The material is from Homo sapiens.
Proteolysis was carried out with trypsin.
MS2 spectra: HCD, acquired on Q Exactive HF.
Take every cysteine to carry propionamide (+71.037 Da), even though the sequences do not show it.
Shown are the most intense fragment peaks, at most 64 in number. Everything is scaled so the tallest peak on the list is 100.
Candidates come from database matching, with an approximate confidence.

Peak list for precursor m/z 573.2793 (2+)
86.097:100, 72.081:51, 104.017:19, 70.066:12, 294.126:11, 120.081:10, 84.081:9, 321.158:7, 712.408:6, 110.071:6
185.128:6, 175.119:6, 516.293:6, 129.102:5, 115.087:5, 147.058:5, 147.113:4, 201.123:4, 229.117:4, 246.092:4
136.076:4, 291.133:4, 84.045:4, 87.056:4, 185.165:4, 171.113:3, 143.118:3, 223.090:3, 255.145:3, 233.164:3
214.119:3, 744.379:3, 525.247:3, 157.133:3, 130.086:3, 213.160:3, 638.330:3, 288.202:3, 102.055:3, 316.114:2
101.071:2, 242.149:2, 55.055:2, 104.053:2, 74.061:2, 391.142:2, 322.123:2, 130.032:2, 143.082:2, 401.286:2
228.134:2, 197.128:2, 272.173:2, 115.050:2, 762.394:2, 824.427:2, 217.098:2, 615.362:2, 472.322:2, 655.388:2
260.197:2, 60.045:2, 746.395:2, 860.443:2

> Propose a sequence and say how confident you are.
CFSVLGFCK
Confidence: 95%

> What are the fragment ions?
y1 +K 147.113; y2 +C 321.158; y4 +GF 525.247; y5 +L 638.330; y7 +SV 824.427; b2 +CF 322.123; y1-H2O 129.102; y1-NH3 130.086; b3-H2O 391.142; a1 147.058; a2 294.126; internal-LG-CO 143.118; internal-LG 171.113; internal-VL-CO 185.165; internal-VL 213.160; imm. S 60.045; imm. V 72.081; imm. K-NH3 84.081; imm. L/I 86.097; imm. F 120.081

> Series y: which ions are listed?
y1, y2, y4, y5 and y7.